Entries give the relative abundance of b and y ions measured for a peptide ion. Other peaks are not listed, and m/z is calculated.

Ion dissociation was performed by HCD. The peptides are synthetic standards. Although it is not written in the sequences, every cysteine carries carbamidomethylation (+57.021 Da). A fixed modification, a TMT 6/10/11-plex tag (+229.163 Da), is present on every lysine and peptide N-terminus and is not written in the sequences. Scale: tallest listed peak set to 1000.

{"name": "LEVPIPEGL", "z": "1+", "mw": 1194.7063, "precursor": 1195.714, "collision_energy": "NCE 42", "msms": [[472.297, 1000, "b2"], [343.254, 380, "b1"], [571.365, 220, "b3"], [668.418, 90, "b4"], [415.219, 70, "y4"], [132.102, 20, "y1"], [318.166, 10, "y3"]]}

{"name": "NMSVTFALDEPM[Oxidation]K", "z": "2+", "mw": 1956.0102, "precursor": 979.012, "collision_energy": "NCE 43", "msms": [[562.286, 1000, "b3"], [344.213, 978, "b1"], [376.276, 890, "y1"], [475.254, 615, "b2"], [762.402, 505, "b5"], [661.354, 472, "b4"], [980.507, 275, "b7"], [909.470, 264, "b6"], [1208.618, 143, "b9"], [620.364, 88, "y3"], [1093.591, 55, "b8"], [864.433, 22, "y5"]]}

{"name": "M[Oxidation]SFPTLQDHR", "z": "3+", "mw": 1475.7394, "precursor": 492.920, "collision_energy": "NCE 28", "msms": [[312.178, 1000, "y2"], [555.263, 917, "y4"], [611.306, 917, "b3"], [464.238, 708, "b2"], [433.728, 625, "y7^2"], [668.347, 417, "y5"], [866.448, 333, "y7"], [427.205, 292, "y3"], [769.395, 292, "y6"], [175.119, 250, "y1"], [334.677, 250, "y5^2"], [809.406, 250, "b5"], [156.593, 83, "y2^2"], [278.135, 83, "y4^2"], [377.206, 83, "b1"], [922.491, 42, "b6"]]}

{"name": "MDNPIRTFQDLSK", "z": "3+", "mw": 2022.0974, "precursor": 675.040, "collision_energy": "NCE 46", "msms": [[590.281, 1000, "b3"], [476.238, 680, "b2"], [376.276, 310, "y1"], [463.308, 290, "y2"], [576.392, 270, "y3"], [361.211, 160, "b1"], [724.364, 150, "b10^2"], [691.419, 130, "y4"], [687.333, 120, "b4"], [800.417, 100, "b5"], [819.477, 70, "y5"], [774.441, 60, "y11^2"], [478.763, 50, "b6^2"], [1067.593, 50, "y7"], [966.546, 40, "y6"], [666.850, 30, "b9^2"], [717.419, 30, "y10^2"], [1447.720, 20, "b10"], [529.287, 10, "b7^2"], [534.300, 10, "y7^2"], [602.821, 10, "b8^2"], [824.422, 10, "b12^2"], [1204.635, 10, "b8"]]}

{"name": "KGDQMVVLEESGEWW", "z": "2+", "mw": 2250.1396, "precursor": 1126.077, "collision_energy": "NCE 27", "msms": [[930.992, 1000, "b13^2"], [1024.032, 320, "b14^2"], [794.444, 220, "b10^2"], [729.923, 190, "b9^2"], [391.176, 150, "y2"], [608.860, 150, "b7^2"], [837.960, 150, "b11^2"], [665.402, 140, "b8^2"], [759.477, 130, "b3"], [1216.712, 120, "b7"], [866.471, 100, "b12^2"], [1329.797, 60, "b8"], [1458.839, 50, "b9"], [1018.576, 40, "b5"], [587.428, 30, "b1"], [1035.442, 30, "y8"], [1587.882, 30, "b10"], [205.097, 20, "y1"], [664.273, 20, "y5"], [793.315, 20, "y6"], [887.535, 20, "b4"], [1860.978, 20, "b13"]]}

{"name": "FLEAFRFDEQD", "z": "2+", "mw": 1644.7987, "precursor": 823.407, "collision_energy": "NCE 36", "msms": [[628.337, 1000, "b8^2"], [377.239, 450, "b1"], [619.365, 390, "b3"], [692.859, 390, "b9^2"], [690.402, 340, "b4"], [1027.448, 300, "y8"], [756.888, 260, "b10^2"], [490.323, 240, "b2"], [497.290, 240, "b6^2"], [1269.575, 240, "y10"], [1156.491, 220, "y9"], [837.471, 170, "b5"], [956.411, 80, "y7"], [262.103, 60, "y2"]]}

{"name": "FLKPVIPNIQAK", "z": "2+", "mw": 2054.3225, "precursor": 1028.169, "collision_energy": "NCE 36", "msms": [[899.551, 1000, "y6"], [847.581, 940, "b3"], [1208.756, 660, "y9"], [1156.786, 510, "b6"], [376.276, 330, "y1"], [1043.702, 330, "b5"], [447.313, 290, "y2"], [377.239, 260, "b1"], [490.323, 220, "b2"], [575.371, 180, "y3"], [1012.635, 160, "y7"], [578.897, 130, "b6^2"], [783.511, 100, "y10^2"], [840.053, 90, "y11^2"], [684.444, 80, "b8^2"], [688.456, 80, "y4"], [1367.881, 60, "b8"], [740.986, 50, "b9^2"], [1566.014, 50, "y10"], [805.016, 40, "b10^2"], [944.633, 40, "b4"], [1111.704, 40, "y8"], [1480.966, 40, "b9"], [1609.024, 40, "b10"], [1680.061, 40, "b11"], [802.498, 30, "y5"], [1679.098, 20, "y11"]]}

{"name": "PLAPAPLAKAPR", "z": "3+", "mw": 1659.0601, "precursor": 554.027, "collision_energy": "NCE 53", "msms": [[511.344, 1000, "b3"], [440.307, 900, "b2"], [175.119, 270, "y1"], [272.172, 250, "y2"], [679.434, 210, "b5"], [386.256, 130, "y5^2"], [327.223, 110, "b1"], [343.209, 110, "y3"], [491.324, 100, "y7^2"], [981.641, 100, "y7"], [1149.731, 100, "y9"], [172.108, 90, "y3^2"], [608.397, 60, "b4"], [884.588, 40, "y6"], [1052.678, 40, "y8"], [700.467, 30, "y4"], [1220.768, 30, "y10"], [1333.852, 30, "y11"]]}